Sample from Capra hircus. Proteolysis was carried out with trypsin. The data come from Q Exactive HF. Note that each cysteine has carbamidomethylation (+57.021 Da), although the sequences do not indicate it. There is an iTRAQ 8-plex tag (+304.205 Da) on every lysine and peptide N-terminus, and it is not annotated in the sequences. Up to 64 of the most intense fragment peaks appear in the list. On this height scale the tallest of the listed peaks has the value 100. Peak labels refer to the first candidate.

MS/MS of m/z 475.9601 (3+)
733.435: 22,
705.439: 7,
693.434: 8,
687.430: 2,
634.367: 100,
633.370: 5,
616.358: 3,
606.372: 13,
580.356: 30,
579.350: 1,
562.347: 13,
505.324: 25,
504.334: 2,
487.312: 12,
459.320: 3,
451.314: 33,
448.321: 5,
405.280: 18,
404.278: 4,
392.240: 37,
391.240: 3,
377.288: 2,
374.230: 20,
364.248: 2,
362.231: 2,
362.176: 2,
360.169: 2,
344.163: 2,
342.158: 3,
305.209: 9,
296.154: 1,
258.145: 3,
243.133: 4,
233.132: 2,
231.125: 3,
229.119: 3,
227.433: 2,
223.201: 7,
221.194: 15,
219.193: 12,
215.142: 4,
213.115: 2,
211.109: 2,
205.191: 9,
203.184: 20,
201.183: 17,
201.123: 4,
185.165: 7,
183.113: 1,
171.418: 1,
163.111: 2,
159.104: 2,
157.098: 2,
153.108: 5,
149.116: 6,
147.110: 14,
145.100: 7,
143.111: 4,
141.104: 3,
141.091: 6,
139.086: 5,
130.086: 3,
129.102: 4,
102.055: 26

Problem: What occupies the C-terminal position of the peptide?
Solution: Lysine (K).

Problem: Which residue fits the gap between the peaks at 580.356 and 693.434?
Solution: Difference 113.078, in line with leucine or isoleucine (L/I) (residue mass 113.084).

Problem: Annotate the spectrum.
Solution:
y1 +K 451.314
y2 +E 580.356
y3 +I 693.434
b1 +S 392.240
b2 +I 505.324
b3 +E 634.367
b4 +V 733.435
y2-H2O 562.347
b2-H2O 487.312
b3-H2O 616.358
a1 364.248
a3 606.372
a4 705.439
int. IE 243.133
E immonium 102.055
intact tag 305.209

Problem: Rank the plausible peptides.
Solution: SIEVIEK
ID confidence: 99%

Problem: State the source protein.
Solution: Nuclear autoantigenic sperm protein (NASP, A0A452EKY6), residues 584 to 590; number of other genes with the same peptide: 4.

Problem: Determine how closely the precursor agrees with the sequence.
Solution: Theoretical m/z = 475.9639, thus error = -8.1 ppm.

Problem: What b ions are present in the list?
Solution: b1, b2, b3 and b4.